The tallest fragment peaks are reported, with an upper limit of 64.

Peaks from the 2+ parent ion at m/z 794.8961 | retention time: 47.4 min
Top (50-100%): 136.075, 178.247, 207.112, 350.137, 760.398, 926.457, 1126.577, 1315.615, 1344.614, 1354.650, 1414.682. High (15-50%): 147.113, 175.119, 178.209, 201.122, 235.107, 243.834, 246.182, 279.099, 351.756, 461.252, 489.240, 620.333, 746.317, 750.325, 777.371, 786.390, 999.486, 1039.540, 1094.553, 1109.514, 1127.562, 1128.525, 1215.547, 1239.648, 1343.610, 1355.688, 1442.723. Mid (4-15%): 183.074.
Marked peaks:
y(1)	147.113
y(2)	246.182
y(8)	926.457
y(9)	1039.540
y(10)	1126.577
y(11)	1239.648
y(11)++	620.333
b(2)	235.107
b(3)	350.137
b(10)	1128.525
b(11)	1215.547
b(12)	1343.610
a(2)	207.112
a(12)	1315.615
prec-NH3++	786.390
internal-LS	201.122
internal-YD	279.099
imm(Y)	136.075
b(12) isotope	1344.614
Candidate: AYDLSLSNLESQVK + a sodium ion in place of a proton (+21.982 Da) (site open) (confidence 0.90)
Observed mass: 1587.778 Da

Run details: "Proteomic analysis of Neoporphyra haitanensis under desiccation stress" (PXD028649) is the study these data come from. Organism: Pyropia haitanensis. Recorded for this sample: material: thalli; treatment: hydrated (control). Protease used: trypsin. MS2 spectra: HCD, acquired on Orbitrap Fusion Lumos.